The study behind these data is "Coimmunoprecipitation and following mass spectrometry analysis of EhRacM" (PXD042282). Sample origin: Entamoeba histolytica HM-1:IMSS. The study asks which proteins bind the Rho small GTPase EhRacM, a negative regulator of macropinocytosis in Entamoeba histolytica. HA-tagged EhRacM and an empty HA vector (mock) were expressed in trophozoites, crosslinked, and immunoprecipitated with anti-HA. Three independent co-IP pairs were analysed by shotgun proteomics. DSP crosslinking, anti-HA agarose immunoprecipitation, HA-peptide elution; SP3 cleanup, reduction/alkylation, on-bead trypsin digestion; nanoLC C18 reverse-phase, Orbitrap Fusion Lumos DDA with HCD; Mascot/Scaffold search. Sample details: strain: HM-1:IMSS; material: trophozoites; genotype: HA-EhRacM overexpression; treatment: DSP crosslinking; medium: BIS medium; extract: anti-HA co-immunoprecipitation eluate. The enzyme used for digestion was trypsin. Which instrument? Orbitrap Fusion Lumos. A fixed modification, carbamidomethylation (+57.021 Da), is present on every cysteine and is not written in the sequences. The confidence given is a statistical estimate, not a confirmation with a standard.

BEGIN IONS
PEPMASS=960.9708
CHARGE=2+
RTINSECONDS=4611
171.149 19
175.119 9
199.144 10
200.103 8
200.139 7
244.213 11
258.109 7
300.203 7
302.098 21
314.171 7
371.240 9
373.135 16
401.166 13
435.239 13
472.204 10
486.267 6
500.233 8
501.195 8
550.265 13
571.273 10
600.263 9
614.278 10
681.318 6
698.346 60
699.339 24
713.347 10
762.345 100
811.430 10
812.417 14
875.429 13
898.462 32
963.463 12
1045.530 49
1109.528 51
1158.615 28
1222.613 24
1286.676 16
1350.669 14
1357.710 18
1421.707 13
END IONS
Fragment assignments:
y1	175.119
y3	435.239
y4	550.265
y6	762.345
y7	875.429
y9	1109.528
y10	1222.613
y11	1350.669
y12	1421.707
b2	199.144
b3	314.171
b5	500.233
b6	571.273
b8	812.417
y3-CH4SO	371.240
y4-CH4SO	486.267
y6-CH4SO	698.346
y7-CH4SO	811.430
y8-CH4SO	898.462
y9-CH4SO	1045.530
y10-CH4SO	1158.615
y11-CH4SO	1286.676
y12-CH4SO	1357.710
b7-H2O	681.318
a2	171.149
int. AQ	200.103
int. GEA	258.109
int. DGE	302.098
int. DGEA	373.135
int. VDGE	401.166
ID: VVDGEAQLFSIPDDLM(+15.99)R 0.99
Modified residues: oxidation on M16 | Calculated monoisotopic mass: 1919.9299 Da | Mass error: -1.5 ppm | Cleavages seen: 11 of 16 | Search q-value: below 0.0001 | Protein match: Signal recognition particle subunit SRP68 (EHI_146790, C4MB34) | Residues: 226-242 | Protein's organism: Entamoeba histolytica